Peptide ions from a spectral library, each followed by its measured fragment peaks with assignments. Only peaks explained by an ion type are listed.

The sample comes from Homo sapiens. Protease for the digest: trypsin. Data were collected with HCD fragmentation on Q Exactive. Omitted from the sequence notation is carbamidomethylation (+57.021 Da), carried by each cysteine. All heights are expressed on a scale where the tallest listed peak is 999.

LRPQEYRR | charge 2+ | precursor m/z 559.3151
- 157.108  98 y1-H2O+
- 158.093  88 y1-NH3+
- 175.119  920 y1+
- 226.118  28 internal PQ
- 253.166  641 b2-NH3+
- 270.192  244 b2+
- 355.159  24 internal PQE
- 424.724  124 y6++
- 472.258  105 b7++
- 477.261  25 y3-NH3+
- 494.277  41 y3+
- 495.300  22 b4+
- 550.309  426 precursor-H2O++
- 550.802  999 precursor-NH3++
- 596.351  27 a5+
- 624.347  106 b5+
- 674.328  82 internal PQEYR
- 787.409  35 b6+
- 830.424  32 y6-H2O+
- 831.404  172 y6-NH3+
- 848.436  167 y6+
- 926.476  24 b7-NH3+
- 943.512  202 b7+
Certainty: fairly high

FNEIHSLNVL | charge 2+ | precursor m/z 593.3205
- 132.102  419 y1+
- 173.128  60 internal SL-CO
- 186.124  249 internal NV-CO
- 201.123  66 internal SL
- 214.119  109 internal NV
- 225.098  128 internal HS
- 231.170  269 y2+
- 234.124  119 a2+
- 244.093  81 internal NE
- 245.092  195 b2-NH3+
- 251.150  85 internal IH
- 262.119  410 b2+
- 315.167  57 internal SLN
- 338.183  93 internal IHS
- 380.192  84 internal EIH
- 391.161  249 b3+
- 452.225  353 internal HSLN
- 467.225  66 internal EIHS
- 469.722  106 b8-NH3++
- 478.236  116 b8++
- 494.234  67 internal NEIH
- 613.309  120 a5+
- 641.304  288 b5+
- 664.378  71 y6-H2O+
- 665.367  73 y6-NH3+
- 682.391  67 y6+
- 710.324  104 b6-H2O+
- 711.310  69 b6-NH3+
- 728.336  251 b6+
- 813.421  70 a7+
- 823.409  215 b7-H2O+
- 824.401  131 b7-NH3+
- 841.419  278 b7+
- 927.468  134 a8+
- 937.453  125 b8-H2O+
- 938.439  193 b8-NH3+
- 955.462  999 b8+
- 1037.506  61 b9-NH3+
- 1054.534  166 b9+
Certainty: high